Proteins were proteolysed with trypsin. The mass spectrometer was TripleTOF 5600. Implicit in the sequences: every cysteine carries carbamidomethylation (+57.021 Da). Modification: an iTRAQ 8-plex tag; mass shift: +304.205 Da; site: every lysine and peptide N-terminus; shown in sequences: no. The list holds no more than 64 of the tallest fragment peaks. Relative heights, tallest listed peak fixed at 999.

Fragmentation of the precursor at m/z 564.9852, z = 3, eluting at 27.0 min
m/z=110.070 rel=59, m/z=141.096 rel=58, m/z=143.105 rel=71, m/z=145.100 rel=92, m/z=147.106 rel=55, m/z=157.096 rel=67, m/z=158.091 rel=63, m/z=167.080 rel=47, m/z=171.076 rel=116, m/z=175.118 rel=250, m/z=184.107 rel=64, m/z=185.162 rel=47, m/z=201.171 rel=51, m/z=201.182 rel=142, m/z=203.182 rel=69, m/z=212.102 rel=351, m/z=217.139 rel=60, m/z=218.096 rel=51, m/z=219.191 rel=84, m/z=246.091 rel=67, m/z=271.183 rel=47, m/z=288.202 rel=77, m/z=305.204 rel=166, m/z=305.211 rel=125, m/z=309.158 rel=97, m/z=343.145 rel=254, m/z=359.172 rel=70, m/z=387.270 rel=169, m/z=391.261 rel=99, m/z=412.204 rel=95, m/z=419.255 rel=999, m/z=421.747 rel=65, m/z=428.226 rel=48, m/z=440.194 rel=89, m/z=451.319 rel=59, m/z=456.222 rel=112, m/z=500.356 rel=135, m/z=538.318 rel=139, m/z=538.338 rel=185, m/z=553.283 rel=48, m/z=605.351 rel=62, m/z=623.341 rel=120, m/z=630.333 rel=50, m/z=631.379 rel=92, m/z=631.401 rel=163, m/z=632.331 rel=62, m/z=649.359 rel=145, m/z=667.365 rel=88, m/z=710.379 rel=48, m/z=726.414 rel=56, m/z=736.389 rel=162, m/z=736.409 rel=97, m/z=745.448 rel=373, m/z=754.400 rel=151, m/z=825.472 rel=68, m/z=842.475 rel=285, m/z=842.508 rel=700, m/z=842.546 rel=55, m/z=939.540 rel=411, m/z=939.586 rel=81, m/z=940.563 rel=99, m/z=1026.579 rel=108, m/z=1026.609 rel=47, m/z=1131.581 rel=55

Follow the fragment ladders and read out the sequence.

The precursor at m/z 564.9852, charge 3+, has a neutral mass of 1691.934 Da.

y series (read from the C-terminus; start 19.018, water plus a proton):
y1 175.118: +156.100 = R
y2 288.202: +113.084 = L/I
y3 387.270: +99.068 = V
y4 500.356: +113.086 = L/I
y5 631.401: +131.045 = M
y6 745.448: +114.047 = N
y8 939.540: +194.092 = a gap that could be G + H, or P + P
y9 1026.579: +87.039 = S
Gap from the last y ion to MH+: 666.36 = a stretch that the mass alone does not identify

b-ion series, N-terminus onward, starting at 1.007 (a proton):
b1 419.255: +418.248 = N with the terminal +304.21
b3 667.365: +248.110 = a gap that could be F + T
b4 754.400: +87.035 = S

These steps get as far as N<248.110>S<194.092>NMLVLR, leaving the gaps open. L = Leu or Ile.

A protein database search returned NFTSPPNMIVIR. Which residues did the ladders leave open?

248.110: FT, 248.116 by calculation
194.092: PP, 194.106 by calculation
Peptide mass: 1691.934 Da (calculated).

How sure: 99%
Fragment ions:
175.12,y1
288.20,y2
387.27,y3
500.36,y4
631.40,y5
745.45,y6
421.75,y7^2
939.54,y8
1026.58,y9
419.26,b1
667.37,b3
754.40,b4
158.09,y1-NH3
825.47,y7-NH3
649.36,b3-H2O
736.39,b4-H2O
391.26,a1
538.34,a2
184.11,PN-CO internal
212.10,PN internal
218.10,NM-CO internal
246.09,NM internal
343.15,PNM internal
359.17,NMI internal
440.19,PPNM internal
305.21,intact tag